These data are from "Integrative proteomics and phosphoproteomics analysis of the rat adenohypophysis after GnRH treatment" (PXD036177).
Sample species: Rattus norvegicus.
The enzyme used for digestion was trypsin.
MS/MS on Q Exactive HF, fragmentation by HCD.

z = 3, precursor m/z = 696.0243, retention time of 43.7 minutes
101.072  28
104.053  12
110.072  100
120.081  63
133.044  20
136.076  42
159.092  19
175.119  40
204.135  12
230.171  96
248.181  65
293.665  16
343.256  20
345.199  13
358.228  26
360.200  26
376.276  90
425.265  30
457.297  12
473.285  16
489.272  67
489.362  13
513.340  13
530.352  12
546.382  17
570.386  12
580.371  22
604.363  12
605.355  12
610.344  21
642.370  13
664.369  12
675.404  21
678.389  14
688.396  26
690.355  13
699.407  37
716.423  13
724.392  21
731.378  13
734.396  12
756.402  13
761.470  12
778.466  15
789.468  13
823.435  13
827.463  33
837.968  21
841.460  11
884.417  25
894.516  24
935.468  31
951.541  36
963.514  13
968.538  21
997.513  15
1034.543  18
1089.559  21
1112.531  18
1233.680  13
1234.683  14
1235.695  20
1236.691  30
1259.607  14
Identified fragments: {"immonium Q": 101.072, "immonium M": 104.053, "immonium H": 110.072, "immonium F": 120.081, "immonium C(cam)": 133.044, "y1+": 175.119, "cleaved tag": 230.171, "b1+": 358.228, "y3+": 360.200, "y4+": 473.285, "b2+": 489.272, "y5+": 610.344, "precursor-NH3+++": 690.355, "b4+": 699.407, "y6+": 724.392, "b5+": 827.463, "y7+": 884.417, "y8+": 997.513, "b7+": 1089.559, "y9+": 1112.531, "y10+": 1259.607}
Sequence: [+229.1629]-QMPLQFDLC[+57.0215]NHIANR - very high
Modifications: a TMT 6/10/11-plex tag on the N-terminus and carbamidomethylation on C9
Elemental formula: C87[13C]4H145N26[15N]O25S2
Precursor mass error: +2.9 ppm
Intensity explained: 45%
Bonds covered: 12 of 14
Species: Rattus norvegicus
Measured neutral mass: 2085.051 Da
Order taken from the database: P3-L4, A13-N14